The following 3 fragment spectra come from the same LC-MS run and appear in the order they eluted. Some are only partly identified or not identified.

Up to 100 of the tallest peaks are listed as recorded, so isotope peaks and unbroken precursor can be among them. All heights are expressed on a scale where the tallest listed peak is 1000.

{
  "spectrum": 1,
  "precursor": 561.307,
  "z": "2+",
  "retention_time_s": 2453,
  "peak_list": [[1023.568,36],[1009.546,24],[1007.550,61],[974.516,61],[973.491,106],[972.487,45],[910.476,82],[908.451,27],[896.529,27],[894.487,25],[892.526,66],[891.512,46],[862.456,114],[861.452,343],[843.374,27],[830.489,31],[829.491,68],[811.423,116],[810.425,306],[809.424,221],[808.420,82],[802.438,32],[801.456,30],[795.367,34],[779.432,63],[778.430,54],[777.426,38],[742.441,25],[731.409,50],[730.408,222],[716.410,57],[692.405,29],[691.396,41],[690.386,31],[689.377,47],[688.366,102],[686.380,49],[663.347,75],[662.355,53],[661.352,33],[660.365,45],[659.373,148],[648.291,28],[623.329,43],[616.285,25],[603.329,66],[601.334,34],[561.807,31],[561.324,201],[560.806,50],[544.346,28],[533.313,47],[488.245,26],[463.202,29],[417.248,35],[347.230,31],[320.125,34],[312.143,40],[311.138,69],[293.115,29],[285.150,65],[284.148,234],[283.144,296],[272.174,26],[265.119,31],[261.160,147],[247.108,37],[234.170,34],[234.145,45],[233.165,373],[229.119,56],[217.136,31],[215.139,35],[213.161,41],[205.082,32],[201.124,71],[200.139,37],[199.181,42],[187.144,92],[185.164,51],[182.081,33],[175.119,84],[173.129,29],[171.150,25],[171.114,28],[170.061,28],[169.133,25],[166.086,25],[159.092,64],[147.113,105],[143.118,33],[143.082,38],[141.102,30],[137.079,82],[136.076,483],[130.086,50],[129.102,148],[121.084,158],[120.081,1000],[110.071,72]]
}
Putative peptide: FLC[Carbamidomethyl]LDVINK
Reliability: less likely, 15%
Other contenders: EYILWAAQK (less likely, 10%)
Annotated peaks (first sequence):
120.08,imm. F
121.08,imm. F+i
129.10,y1-18
130.09,y1-17
147.11,y1
233.17,a2
234.17,a2+i
261.16,b2
861.45,b7
862.46,b7+i
974.52,y8

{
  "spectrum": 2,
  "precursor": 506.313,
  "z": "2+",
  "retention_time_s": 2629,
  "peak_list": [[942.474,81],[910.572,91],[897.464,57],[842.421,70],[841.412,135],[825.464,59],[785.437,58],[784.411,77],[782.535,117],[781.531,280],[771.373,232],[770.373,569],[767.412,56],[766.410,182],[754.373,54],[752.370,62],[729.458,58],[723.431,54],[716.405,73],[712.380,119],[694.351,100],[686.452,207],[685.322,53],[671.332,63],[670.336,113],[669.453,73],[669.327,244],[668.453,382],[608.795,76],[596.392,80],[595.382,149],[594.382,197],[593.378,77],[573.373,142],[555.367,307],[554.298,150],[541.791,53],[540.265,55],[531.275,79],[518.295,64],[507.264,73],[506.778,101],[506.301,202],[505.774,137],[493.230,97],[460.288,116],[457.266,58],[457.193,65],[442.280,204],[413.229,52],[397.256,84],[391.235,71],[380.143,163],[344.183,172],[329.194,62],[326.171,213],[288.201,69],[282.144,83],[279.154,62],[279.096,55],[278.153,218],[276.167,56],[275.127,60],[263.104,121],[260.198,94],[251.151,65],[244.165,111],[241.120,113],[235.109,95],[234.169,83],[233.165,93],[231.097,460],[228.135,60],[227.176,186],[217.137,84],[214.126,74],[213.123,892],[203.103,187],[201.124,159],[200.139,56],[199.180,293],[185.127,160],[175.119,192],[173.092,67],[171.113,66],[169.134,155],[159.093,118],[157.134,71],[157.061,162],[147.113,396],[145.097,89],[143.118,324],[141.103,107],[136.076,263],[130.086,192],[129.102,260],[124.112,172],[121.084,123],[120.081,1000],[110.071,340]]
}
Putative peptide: TELAKPKPK
Reliability: more likely than not, 70%
Annotated peaks:
129.10,y1-18
130.09,y1-17
147.11,y1
203.10,a2
231.10,b2
244.17,y2
326.17,b3-18
344.18,b3
781.53,y7
782.54,y7+i
910.57,y8

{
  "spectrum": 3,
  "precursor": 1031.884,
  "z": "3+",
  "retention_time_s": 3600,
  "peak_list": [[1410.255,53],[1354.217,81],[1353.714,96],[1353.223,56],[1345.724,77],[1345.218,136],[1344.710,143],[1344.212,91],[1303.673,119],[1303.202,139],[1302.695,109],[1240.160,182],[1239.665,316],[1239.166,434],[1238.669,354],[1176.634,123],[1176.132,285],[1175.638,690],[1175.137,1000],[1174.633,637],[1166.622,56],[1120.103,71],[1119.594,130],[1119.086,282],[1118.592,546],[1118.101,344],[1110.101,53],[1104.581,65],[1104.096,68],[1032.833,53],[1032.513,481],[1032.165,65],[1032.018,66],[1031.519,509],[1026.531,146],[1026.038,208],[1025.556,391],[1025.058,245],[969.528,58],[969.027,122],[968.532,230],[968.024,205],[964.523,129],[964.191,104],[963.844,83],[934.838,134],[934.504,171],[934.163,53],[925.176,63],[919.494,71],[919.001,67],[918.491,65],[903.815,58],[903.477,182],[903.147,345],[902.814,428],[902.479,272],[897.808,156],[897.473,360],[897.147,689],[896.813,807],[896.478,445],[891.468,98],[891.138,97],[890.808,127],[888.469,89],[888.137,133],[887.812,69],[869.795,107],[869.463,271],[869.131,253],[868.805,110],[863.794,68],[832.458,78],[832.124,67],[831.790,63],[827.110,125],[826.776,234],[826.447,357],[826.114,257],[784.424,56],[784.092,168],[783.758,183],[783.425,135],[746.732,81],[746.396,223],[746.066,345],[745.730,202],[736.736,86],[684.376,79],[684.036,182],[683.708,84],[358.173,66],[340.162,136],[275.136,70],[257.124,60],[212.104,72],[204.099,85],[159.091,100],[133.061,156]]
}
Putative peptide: unknown

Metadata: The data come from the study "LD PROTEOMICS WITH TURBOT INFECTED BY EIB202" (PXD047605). Source species: Scophthalmus maximus. The sample: material: liver lipid droplets; time: 48 hours post-injection; treatment: PBS injection (control). Peptides were produced with trypsin as the protease. Peptides were fragmented with HCD and the spectra were recorded on Q Exactive HF.